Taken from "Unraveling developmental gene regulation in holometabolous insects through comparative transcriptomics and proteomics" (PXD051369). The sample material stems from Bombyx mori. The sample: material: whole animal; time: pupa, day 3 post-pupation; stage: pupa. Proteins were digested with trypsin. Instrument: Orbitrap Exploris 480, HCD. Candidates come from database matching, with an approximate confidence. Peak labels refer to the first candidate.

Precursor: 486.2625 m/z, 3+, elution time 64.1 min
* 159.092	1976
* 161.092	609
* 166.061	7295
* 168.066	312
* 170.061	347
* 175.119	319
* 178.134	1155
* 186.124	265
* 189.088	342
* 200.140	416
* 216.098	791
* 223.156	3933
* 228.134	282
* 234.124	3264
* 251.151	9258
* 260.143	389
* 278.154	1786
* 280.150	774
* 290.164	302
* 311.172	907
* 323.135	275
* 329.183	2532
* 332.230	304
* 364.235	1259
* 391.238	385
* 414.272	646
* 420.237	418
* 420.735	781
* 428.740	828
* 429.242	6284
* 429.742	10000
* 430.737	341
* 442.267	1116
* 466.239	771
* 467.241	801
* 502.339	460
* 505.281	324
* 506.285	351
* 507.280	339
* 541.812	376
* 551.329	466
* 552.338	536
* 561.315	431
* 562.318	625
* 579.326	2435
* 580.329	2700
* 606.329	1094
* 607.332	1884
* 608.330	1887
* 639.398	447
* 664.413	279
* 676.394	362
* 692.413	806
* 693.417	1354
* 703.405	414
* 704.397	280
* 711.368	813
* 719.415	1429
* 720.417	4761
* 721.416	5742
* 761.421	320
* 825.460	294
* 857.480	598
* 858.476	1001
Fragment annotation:
- 332.230: y2
- 223.156: y3^2
- 502.339: y4
- 639.398: y5
- 825.460: y6
- 541.812: y9^2
- 189.088: b2
- 161.092: a2
- 159.092: Imm-W
Match: STWGSLWHGIK(cam)K, probability 35%; else STWGSLWHGIKK(cam), probability 5%